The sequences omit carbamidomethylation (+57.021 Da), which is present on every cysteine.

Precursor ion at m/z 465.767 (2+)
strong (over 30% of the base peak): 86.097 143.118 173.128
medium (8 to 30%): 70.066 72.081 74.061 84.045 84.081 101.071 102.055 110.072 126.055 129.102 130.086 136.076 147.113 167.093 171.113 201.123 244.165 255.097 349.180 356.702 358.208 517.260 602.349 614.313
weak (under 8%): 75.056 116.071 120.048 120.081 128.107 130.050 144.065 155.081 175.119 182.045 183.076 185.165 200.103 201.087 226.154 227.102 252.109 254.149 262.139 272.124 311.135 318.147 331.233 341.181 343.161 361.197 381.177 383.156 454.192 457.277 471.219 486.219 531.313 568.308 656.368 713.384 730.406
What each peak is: y1 +K 147.113; y3 +AL 331.233; y5 +AE 531.313; y6 +A 602.349; y7 +Q 730.406; b2 +TV 201.123; y1-H2O 129.102; y1-NH3 130.086; y7-NH3 713.384; y7-H2O 2+ 356.702; a1 74.061; a2 173.128; internal-AAE 272.124; internal-AAEA 343.161; imm. V 72.081; imm. E-H2O 84.045; imm. K-NH3 84.081; imm. L/I 86.097; imm. Q 101.071; imm. E 102.055
Suggested sequence: TVQAAEALK
Conf.: confident
PTMs: none
Molecular formula: C40H71N11O14
Monoisotopic mass: 929.5182 Da
Protein match: Galactokinase (galk1, A0A671VEI1)
Position in protein: 288-296
Order not fixed by the main ion series: T1-V2, A5-E6, A7-L8

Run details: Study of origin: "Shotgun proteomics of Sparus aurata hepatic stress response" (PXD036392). The sample was sourced from Sparus aurata. Conditions of this sample: material: liver; trial: net handling; time: 45 days. The protein sample was treated with trypsin for digestion. Instrument of acquisition: Q Exactive.